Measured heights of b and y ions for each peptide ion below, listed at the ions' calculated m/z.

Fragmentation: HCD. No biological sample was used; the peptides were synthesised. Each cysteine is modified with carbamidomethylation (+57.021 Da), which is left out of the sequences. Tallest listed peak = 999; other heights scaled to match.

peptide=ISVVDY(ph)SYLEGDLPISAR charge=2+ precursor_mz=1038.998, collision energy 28
175.119/100[y1] 201.123/80[b2] 246.156/70[y2] 300.192/200[b3] 333.188/290[y3]
399.260/70[b4] 446.272/50[y4] 514.287/70[b5] 543.325/999[y5] 656.409/500[y6]
757.317/60[b6] 771.436/100[y7] 828.457/839[y8] 844.349/20[b7] 889.406/70[y15 2+]
957.500/799[y9] 1007.412/90[b8] 1070.584/629[y10] 1120.496/60[b9] 1233.647/330[y11]
1249.539/60[b10] 1320.679/480[y12] 1421.587/60[b12] 1534.671/20[b13] 1563.709/140[y13]
1678.736/430[y14] 1777.804/80[y15]

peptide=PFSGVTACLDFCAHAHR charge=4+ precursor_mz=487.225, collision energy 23
175.119/50[y1] 245.128/40[b2] 312.178/40[y2] 332.160/30[b3] 376.174/110[y6 2+]
383.215/70[y3] 389.182/100[b4] 429.522/330[y10 3+] 449.709/220[y7 2+] 453.201/90[y11 3+]
488.250/280[b5] 507.222/839[y8 2+] 520.274/50[y4] 563.764/999[y9 2+] 589.298/190[b6]
591.311/60[y5] 643.779/949[y10 2+] 660.335/170[b7] 679.298/360[y11 2+] 729.822/40[y12 2+]
751.342/40[y6] 820.366/100[b8] 898.410/20[y7] 1013.437/20[y8]

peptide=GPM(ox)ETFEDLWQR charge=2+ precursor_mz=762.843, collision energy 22
155.081/90[b2] 175.119/310[y1] 302.117/150[b3] 303.178/370[y2] 431.159/400[b4]
489.257/599[y3] 532.207/440[b5] 602.341/310[y4] 679.276/220[b6] 685.806/230[y10 2+]
717.368/460[y5] 734.332/280[y11 2+] 808.318/180[b7] 846.410/689[y6] 923.345/160[b8]
993.479/999[y7] 1036.429/320[b9] 1094.526/659[y8] 1222.509/160[b10] 1223.569/569[y9]
1350.567/120[b11] 1370.604/200[y10]

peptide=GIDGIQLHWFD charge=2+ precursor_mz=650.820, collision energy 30
134.045/140[y1] 171.113/999[b2] 281.113/200[y2] 286.140/569[b3] 343.161/579[b4]
456.245/150[b5] 467.193/150[y3] 584.304/100[b6] 604.251/839[y4] 717.336/350[y5]
834.447/140[b8] 845.394/599[y6] 958.478/130[y7] 1015.500/380[y8] 1020.526/150[b9]
1130.526/989[y9]

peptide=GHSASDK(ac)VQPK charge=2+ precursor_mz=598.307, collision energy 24
147.113/30[y1] 195.088/919[b2] 244.166/999[y2] 282.120/220[b3] 353.157/60[b4]
372.224/120[y3] 555.216/50[b6] 569.796/40[y10 2+] 641.398/100[y5] 725.321/60[b7]
824.390/270[b8] 843.457/190[y7] 914.494/290[y8] 952.448/929[b9] 1001.526/959[y9]

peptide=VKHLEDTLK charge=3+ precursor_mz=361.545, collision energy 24
147.113/400[y1] 183.118/40[b3 2+] 228.171/80[b2] 239.660/30[b4 2+] 260.197/100[y2]
304.182/90[b5 2+] 359.703/100[y6 2+] 361.245/250[y3] 361.695/140[b6 2+] 365.230/180[b3]
412.219/160[b7 2+] 428.232/789[y7 2+] 468.761/80[b8 2+] 476.271/360[y4] 478.314/30[b4]
492.280/999[y8 2+] 605.314/280[y5] 607.356/30[b5] 718.398/240[y6] 722.383/30[b6]
823.431/140[b7] 855.457/180[y7]

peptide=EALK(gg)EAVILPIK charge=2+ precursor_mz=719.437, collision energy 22
147.113/110[y1] 201.087/100[b2] 260.197/20[y2] 314.171/70[b3] 357.250/999[y3]
470.334/539[y4] 556.309/230[b4] 562.856/390[y9 2+] 583.418/280[y5] 589.843/20[b10 2+]
619.398/849[y10 2+] 654.916/110[y11 2+] 682.486/180[y6] 685.352/120[b5] 753.523/340[y7]
756.389/90[b6] 855.457/120[b7] 882.566/609[y8] 968.541/230[b8] 1081.625/350[b9]
1124.704/160[y9] 1237.788/30[y10] 1291.762/50[b11]

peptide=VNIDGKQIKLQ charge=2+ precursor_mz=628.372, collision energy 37
147.076/559[y1] 214.119/999[b2] 260.160/340[y2] 314.177/60[b6 2+] 327.203/50[b3]
379.250/20[y6 2+] 388.255/360[y3] 407.761/70[y7 2+] 442.230/60[b4] 465.274/60[y8 2+]
501.340/140[y4] 521.816/40[y9 2+] 578.838/70[y10 2+] 629.398/120[y5] 755.405/100[b7]
757.493/40[y6] 814.515/150[y7] 868.489/90[b8] 929.541/260[y8] 1042.625/100[y9]
1109.668/30[b10]

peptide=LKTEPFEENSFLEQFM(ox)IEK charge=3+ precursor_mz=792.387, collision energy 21
147.113/260[y1] 242.186/140[b2] 276.155/240[y2] 343.234/10[b3] 389.239/250[y3]
406.205/70[y6 2+] 423.224/20[b7 2+] 470.726/140[y7 2+] 472.277/270[b4] 487.745/30[b8 2+]
527.268/340[y8 2+] 536.275/270[y4] 544.767/90[b9 2+] 569.329/20[b5] 588.283/320[b10 2+]
600.802/180[y9 2+] 644.318/120[y10 2+] 661.817/470[b11 2+] 683.343/509[y5] 701.340/90[y11 2+]
716.398/60[b6] 718.359/569[b12 2+] 765.861/50[y12 2+] 782.880/330[b13 2+] 811.402/589[y6]
830.382/30[y13 2+] 845.440/110[b7] 846.909/240[b14 2+] 920.444/90[b15 2+] 940.444/999[y7]
952.443/220[y15 2+] 974.483/80[b8] 993.961/110[b16 2+] 1016.964/10[y16 2+] 1050.503/80[b17 2+]
1053.529/639[y8] 1067.488/30[y17 2+] 1088.526/70[b9] 1115.025/120[b18 2+] 1175.558/140[b10]
1200.597/130[y9] 1287.629/50[y10] 1322.626/180[b11] 1401.672/20[y11] 1435.710/70[b12]
1564.753/30[b13]